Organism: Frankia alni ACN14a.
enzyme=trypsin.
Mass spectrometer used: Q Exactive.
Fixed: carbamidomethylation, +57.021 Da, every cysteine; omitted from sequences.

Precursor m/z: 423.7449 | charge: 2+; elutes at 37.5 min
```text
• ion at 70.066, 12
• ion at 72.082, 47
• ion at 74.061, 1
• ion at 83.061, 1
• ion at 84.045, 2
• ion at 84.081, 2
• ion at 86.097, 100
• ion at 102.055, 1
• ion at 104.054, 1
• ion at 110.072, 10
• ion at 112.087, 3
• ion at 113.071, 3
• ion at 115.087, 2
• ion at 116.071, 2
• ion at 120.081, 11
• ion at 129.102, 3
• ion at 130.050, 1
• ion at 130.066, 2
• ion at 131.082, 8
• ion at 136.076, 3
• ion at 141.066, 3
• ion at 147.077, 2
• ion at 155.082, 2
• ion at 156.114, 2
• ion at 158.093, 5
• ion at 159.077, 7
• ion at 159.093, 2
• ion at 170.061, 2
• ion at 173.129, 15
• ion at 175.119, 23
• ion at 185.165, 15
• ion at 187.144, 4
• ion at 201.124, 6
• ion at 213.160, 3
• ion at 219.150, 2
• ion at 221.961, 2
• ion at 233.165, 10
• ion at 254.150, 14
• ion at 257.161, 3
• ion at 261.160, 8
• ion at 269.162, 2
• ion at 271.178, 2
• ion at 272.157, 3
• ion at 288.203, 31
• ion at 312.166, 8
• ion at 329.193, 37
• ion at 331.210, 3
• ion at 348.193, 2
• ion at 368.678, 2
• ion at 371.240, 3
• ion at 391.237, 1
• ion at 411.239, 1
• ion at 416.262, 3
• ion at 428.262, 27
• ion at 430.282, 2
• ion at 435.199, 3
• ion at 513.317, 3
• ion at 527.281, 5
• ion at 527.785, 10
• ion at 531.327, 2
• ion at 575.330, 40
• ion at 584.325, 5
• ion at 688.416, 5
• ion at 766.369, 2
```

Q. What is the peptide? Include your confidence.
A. {"ASLFVPGR": 0.99}

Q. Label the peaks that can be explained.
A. 70.07 is imm(P) | 72.08 is imm(V) | 86.10 is imm(L/I) | 112.09 is imm(R-NH3) | 120.08 is imm(F) | 131.08 is a_2 | 141.07 is b_2-H2O | 155.08 is int(PG) | 158.09 is y_1-NH3 | 159.08 is b_2 | 173.13 is int(SL-CO) | 175.12 is y_1 | 201.12 is int(SL) | 233.17 is int(LF-CO) | 254.15 is b_3-H2O | 261.16 is int(LF) | 312.17 is y_3-NH3 | 329.19 is y_3 | 348.19 is int(SLF) | 411.24 is y_4-NH3 | 428.26 is y_4 | 575.33 is y_5 | 688.42 is y_6

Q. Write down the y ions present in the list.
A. y1, y3, y4, y5 and y6.

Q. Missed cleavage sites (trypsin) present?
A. No, none.